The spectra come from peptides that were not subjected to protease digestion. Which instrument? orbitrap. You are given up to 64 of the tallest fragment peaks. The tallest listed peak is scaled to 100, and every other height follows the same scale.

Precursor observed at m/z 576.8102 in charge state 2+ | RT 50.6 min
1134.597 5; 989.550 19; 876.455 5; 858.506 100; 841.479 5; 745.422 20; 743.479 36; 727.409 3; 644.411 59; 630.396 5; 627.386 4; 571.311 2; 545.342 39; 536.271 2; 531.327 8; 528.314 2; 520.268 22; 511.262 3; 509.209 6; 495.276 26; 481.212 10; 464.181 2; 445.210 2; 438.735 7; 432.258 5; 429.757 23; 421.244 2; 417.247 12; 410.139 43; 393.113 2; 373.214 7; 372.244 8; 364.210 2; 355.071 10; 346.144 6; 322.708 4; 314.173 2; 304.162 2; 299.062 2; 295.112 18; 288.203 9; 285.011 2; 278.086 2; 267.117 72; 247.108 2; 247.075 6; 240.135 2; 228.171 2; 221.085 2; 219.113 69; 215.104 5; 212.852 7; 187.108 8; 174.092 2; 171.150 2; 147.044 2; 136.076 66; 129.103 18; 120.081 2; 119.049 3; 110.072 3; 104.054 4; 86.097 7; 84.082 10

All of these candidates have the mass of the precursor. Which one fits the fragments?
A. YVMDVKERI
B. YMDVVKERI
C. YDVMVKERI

Which one? B, YMDVVKERI. Matched b and y ion counts: 9 for A, 15 for B and 9 for C.

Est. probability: 99%
Fragment annotation:
y7	858.506
a2	267.117
imm(Y)	136.076
y5	644.411
b3	410.139
y4	545.342
y6	743.479
y8++	495.276
y7++	429.757
y8	989.550
b2	295.112
y3	417.247
imm(K-NH3)	84.082
a4	481.212
y2	288.203
DV-CO internal	187.108
y6++	372.244
imm(L/I)	86.097
MDV internal	346.144
MD internal	247.075
b4	509.209
y7-NH3	841.479
DV internal	215.104
y5-NH3	627.386
imm(M)	104.054
y5++	322.708
b8++	511.262
y4-NH3	528.314
VK internal	228.171
DVV internal	314.173
MDVV internal	445.210
y7-NH3++	421.244